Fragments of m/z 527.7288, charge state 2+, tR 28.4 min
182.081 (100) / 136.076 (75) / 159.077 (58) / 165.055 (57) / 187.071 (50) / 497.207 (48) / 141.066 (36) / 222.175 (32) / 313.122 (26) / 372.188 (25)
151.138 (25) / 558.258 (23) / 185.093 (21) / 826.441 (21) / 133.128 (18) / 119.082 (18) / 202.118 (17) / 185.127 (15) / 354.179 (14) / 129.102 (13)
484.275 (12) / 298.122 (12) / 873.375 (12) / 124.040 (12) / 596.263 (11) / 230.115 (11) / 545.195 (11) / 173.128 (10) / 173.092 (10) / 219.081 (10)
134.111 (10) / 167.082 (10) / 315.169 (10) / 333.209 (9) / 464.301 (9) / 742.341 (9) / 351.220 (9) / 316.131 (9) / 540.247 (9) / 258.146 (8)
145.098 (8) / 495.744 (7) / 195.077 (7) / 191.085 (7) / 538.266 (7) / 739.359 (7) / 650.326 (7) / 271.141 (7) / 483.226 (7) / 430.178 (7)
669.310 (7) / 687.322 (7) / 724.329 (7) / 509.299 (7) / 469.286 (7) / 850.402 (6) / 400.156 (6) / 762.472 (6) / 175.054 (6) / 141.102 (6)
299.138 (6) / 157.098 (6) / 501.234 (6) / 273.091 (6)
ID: GEEK[GG]PSMY
Confidence in the match: 99%
Modified residues: a diglycine remnant of ubiquitin on K4
Monoisotopic mass: 1053.4437 Da
Intensity explained: 52%
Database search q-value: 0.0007
Species: Homo sapiens
Precursor neutral mass: 1053.443 Da
Order not shown by the fragments: G1-E2
Annotated peaks: 136.076 = Imm-Y, 157.098 = PS-CO internal, 159.077 = a2+, 167.082 = PS-H2O internal, 182.081 = y1+, 185.093 = PS internal, 187.071 = b2+, 191.085 = SM-CO internal, 219.081 = SM internal, 298.122 = PSM-H2O internal, 313.122 = y2+, 316.131 = PSM internal, 354.179 = EK[GG]-H2O internal, 372.188 = EK[GG] internal, 400.156 = y3+, 497.207 = y4+, 501.234 = EEK[GG] internal, 540.247 = b4-H2O+, 558.258 = b4+, 724.329 = b6-H2O+, 739.359 = y5+, 742.341 = b6+, 873.375 = b7+

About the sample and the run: The sample is from Homo sapiens. The protein sample was treated with trypsin for digestion. Note that the data were acquired on Q Exactive Plus with HCD fragmentation.